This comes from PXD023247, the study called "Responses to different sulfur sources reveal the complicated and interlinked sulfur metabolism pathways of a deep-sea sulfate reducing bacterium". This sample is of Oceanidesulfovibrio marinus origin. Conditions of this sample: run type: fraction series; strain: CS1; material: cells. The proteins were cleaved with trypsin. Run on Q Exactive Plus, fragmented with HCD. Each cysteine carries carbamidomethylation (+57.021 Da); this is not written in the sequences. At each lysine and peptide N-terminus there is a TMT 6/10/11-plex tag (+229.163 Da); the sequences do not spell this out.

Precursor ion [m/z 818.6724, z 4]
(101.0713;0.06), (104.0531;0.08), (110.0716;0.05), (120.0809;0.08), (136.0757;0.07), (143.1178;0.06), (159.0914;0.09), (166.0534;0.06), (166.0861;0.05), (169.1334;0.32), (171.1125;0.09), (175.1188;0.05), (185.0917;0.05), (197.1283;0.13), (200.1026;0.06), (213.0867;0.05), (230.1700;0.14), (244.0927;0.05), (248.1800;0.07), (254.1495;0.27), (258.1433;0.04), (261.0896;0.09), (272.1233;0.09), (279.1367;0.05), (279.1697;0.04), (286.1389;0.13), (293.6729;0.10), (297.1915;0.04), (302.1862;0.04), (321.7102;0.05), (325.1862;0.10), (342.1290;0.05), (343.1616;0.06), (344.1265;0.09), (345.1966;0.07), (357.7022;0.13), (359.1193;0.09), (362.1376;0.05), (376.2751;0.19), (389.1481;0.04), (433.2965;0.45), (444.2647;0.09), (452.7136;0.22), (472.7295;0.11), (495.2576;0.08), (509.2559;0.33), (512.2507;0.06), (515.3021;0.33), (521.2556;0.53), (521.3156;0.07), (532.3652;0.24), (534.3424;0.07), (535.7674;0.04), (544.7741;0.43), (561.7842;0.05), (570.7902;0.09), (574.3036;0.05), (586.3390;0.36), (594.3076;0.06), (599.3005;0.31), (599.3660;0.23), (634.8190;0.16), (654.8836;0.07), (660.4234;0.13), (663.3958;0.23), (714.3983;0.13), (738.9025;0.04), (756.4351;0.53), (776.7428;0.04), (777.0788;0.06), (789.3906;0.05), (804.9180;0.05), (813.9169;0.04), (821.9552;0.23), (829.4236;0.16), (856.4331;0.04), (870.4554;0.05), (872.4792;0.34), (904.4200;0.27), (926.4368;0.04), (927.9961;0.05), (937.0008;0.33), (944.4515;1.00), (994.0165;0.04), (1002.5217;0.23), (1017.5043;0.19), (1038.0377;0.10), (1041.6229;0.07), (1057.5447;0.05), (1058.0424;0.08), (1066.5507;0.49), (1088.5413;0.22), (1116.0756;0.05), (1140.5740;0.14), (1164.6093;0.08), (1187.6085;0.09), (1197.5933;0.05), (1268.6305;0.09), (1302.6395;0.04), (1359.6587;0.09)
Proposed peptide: DVAAQDDPVGAMETMWQRPNGLQVGK [99%]
Chemical formula: C135[13C]8H229N37[15N]2O44S2
Explained intensity: 63%
Bond coverage: 22 of 25
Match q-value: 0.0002
Protein: Gamma-glutamyl phosphate reductase (proA, A0ABX6NCR7)
Protein positions: 90-115
Residues the ladder does not order: P19-L22
Peak identities:
| m/z | ion |
|---|---|
| 376.2751 | y1 |
| 433.2965 | y2 |
| 532.3652 | y3 |
| 660.4234 | y4 |
| 1041.6229 | y8 |
| 521.3156 | y8^2 |
| 599.3660 | y9^2 |
| 663.3958 | y10^2 |
| 756.4351 | y11^2 |
| 821.9552 | y12^2 |
| 872.4792 | y13^2 |
| 937.0008 | y14^2 |
| 1002.5217 | y15^2 |
| 1038.0377 | y16^2 |
| 1066.5507 | y17^2 |
| 1116.0756 | y18^2 |
| 1164.6093 | y19^2 |
| 776.7428 | y19^3 |
| 345.1966 | b1 |
| 444.2647 | b2 |
| 515.3021 | b3 |
| 586.3390 | b4 |
| 714.3983 | b5 |
| 829.4236 | b6 |
| 944.4515 | b7 |
| 1140.5740 | b9 |
| 1197.5933 | b10 |
| 1268.6305 | b11 |
| 654.8836 | y10-NH3^2 |
| 927.9961 | y14-H2O^2 |
| 1057.5447 | y17-H2O^2 |
| 1058.0424 | y17-NH3^2 |
| 926.4368 | b7-H2O |
| 143.1178 | internal VA-CO |
| 169.1334 | internal PV-CO |
| 171.1125 | internal VA |
| 185.0917 | internal DP-CO |
| 197.1283 | internal PV |
| 200.1026 | internal AQ |
| 213.0867 | internal DP |
| 244.0927 | internal QD |
| 254.1495 | internal PVG |
| 261.0896 | internal ME |
| 325.1862 | internal PVGA |
| 344.1265 | internal MET-H2O |
| 359.1193 | internal QDD |
| 362.1376 | internal MET |
| 389.1481 | internal GAME |
| 101.0713 | imm. Q |
| 104.0531 | imm. M |
| 159.0914 | imm. W |
| 230.1700 | tag ion |
| 777.0788 | y19^3 iso1 |